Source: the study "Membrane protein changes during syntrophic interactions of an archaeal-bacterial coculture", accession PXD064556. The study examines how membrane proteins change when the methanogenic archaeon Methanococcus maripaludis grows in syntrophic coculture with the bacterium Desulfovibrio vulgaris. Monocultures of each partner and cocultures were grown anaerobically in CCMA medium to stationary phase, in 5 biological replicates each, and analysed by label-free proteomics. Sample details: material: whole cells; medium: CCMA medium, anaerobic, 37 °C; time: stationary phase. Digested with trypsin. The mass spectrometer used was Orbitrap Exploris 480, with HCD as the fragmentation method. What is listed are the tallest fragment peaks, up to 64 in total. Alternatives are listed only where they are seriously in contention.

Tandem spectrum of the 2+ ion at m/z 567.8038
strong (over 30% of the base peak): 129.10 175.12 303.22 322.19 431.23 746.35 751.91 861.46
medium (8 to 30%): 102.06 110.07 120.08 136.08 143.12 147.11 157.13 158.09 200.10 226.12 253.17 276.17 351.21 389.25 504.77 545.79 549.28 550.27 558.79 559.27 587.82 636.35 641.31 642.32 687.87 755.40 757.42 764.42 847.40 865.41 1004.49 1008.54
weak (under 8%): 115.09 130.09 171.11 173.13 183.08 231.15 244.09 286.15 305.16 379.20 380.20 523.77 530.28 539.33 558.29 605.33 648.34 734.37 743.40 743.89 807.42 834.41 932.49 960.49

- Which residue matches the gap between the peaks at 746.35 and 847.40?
  A difference of 101.05 is observed; it matches threonine (T), residue mass 101.05.

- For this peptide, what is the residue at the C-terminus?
  Arginine, symbol R.

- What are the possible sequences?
  IRMETDTIR
Confidence in the match: 0.99

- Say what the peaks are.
  Imm-E 102.06 | y1-NH3+ 158.09 | y1+ 175.12 | b2-NH3+ 253.17 | y3+ 389.25 | b4+ 530.28 | parent-H2O++ 558.79 | y5+ 605.33 | y6+ 734.37 | b6+ 746.35 | b7+ 847.40 | y7+ 865.41 | a8+ 932.49 | b8+ 960.49 | y8-NH3+ 1004.49